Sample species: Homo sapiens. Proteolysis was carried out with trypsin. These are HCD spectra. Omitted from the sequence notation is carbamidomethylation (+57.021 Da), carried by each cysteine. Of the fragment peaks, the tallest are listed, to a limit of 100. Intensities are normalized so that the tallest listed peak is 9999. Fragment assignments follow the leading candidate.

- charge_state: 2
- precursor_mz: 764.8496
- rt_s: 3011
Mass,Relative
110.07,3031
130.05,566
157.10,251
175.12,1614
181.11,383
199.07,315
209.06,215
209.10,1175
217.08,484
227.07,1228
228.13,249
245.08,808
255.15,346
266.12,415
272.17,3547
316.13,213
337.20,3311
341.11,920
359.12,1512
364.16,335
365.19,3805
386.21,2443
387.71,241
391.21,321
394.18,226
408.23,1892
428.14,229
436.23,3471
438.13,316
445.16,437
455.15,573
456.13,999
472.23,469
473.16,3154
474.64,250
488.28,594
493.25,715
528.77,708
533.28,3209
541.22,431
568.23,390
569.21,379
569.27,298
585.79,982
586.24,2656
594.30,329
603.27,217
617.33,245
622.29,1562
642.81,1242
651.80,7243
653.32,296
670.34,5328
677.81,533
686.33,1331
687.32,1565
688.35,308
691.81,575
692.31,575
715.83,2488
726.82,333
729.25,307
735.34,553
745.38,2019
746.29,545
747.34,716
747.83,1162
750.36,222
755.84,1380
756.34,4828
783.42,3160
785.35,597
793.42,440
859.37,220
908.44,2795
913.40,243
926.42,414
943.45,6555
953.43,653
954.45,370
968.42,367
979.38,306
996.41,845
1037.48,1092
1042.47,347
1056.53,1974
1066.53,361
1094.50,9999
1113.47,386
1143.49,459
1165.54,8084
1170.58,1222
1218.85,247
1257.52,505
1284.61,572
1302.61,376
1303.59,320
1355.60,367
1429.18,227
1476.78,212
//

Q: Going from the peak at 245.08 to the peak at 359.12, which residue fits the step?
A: The gap comes to 114.04. The residue that fits is asparagine (N), residue mass 114.04.

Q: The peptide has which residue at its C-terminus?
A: Arginine [R].

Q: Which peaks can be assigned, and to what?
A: 175.12: y1+ +R | 272.17: y2+ +P | 386.21: y3+ +N | 533.28: y4+ +F | 670.34: y5+ +H | 783.42: y6+ +L | 943.45: y7+ +C | 472.23: y7++ | 1056.53: y8+ +L | 528.77: y8++ | 1170.58: y9+ +N | 585.79: y9++ | 1284.61: y10+ +N | 642.81: y10++ | 686.33: y11++ +S | 245.08: b2+ +(ac)-DS | 359.12: b3+ +N | 473.16: b4+ +N | 586.24: b5+ +L | 996.41: b8+ +CLH | 1257.52: b10+ +FN | 255.15: y2-NH3+ | 926.42: y7-NH3+ | 677.81: y11-NH3++ | 227.07: b2-H2O+ | 341.11: b3-H2O+ | 455.15: b4-H2O+ | 456.13: b4-NH3+ | 568.23: b5-H2O+ | 729.25: b6-NH3+ | 979.38: b8-NH3+ | 130.05: a1+ | 217.08: a2+ | 445.16: a4+ | 968.42: a8+ | 755.84: precursor-H2O++ | 228.13: int. NL | 110.07: imm(H)

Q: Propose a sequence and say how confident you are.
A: (ac)-DSNNLCLHFNPR (99%)